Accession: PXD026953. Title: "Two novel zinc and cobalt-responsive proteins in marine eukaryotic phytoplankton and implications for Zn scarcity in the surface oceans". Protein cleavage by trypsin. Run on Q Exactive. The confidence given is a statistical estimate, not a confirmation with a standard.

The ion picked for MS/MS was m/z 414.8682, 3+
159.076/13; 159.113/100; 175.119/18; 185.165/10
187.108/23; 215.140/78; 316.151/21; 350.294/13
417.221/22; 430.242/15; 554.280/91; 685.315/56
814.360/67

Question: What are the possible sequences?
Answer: LESVEMHQNR
Estimated probability: 99%
Alternatives: none close

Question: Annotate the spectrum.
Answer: {"175.119": "y(1)", "417.221": "y(3)", "554.280": "y(4)", "685.315": "y(5)", "814.360": "y(6)", "215.140": "a(2)", "159.113": "int. SV-CO", "187.108": "int. SV", "316.151": "int. ESV"}

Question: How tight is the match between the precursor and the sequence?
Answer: Theory gives m/z 414.8680; the error is then +0.4 ppm.

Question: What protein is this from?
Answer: L domain-like protein (THAPSDRAFT_268761, B8C088, Thalassiosira pseudonana), residues 47 to 56.

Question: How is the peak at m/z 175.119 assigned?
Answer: m/z 175.119 is labelled y(1), which refers to the last residue (R), charge 1+.

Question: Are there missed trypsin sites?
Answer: Missed sites: 0.